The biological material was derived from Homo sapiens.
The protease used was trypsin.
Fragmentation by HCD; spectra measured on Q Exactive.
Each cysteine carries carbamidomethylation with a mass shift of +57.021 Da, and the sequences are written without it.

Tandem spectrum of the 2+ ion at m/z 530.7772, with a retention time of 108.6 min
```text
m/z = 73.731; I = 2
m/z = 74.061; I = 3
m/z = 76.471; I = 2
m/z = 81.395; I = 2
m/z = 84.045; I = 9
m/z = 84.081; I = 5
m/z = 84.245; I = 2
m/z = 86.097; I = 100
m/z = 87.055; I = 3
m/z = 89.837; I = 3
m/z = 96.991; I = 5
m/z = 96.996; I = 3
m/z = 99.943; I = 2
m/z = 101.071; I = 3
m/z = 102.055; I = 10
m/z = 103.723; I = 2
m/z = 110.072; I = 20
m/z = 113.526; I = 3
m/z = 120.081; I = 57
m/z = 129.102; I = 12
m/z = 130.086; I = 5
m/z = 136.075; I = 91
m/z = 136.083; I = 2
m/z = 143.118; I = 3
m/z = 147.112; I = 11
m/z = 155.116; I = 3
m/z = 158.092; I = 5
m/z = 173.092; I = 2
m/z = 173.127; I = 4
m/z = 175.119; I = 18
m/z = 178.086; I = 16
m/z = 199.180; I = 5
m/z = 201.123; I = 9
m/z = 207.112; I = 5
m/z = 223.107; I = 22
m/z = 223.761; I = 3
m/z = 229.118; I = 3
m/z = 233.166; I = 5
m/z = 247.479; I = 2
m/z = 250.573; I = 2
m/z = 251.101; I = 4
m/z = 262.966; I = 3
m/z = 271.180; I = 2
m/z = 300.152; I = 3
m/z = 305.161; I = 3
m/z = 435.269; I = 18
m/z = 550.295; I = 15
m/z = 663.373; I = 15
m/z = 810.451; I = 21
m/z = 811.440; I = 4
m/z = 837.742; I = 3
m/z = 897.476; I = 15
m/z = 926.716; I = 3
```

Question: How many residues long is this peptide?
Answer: It contains 8 residues.

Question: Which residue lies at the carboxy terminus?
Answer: R = arginine.

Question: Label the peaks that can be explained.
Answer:
y1	175.119
y3	435.269
y4	550.295
y5	663.373
y6	810.451
y7	897.476
b2	251.101
y1-NH3	158.092
y2-NH3	305.161
a2	223.107
internal LD-CO	201.123
internal LD	229.118
imm. L/I	86.097
imm. F	120.081
imm. Y	136.075

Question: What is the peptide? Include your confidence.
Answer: YSFLDLFR (almost certain)

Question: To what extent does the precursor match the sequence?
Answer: The m/z calculates to 530.7767, so the error is +0.9 ppm.

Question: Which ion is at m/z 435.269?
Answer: The ion at m/z 435.269 is y3, corresponding to the last 3 residues (LFR), charge 1+.

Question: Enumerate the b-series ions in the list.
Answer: b2.

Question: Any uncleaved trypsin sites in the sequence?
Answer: No missed sites.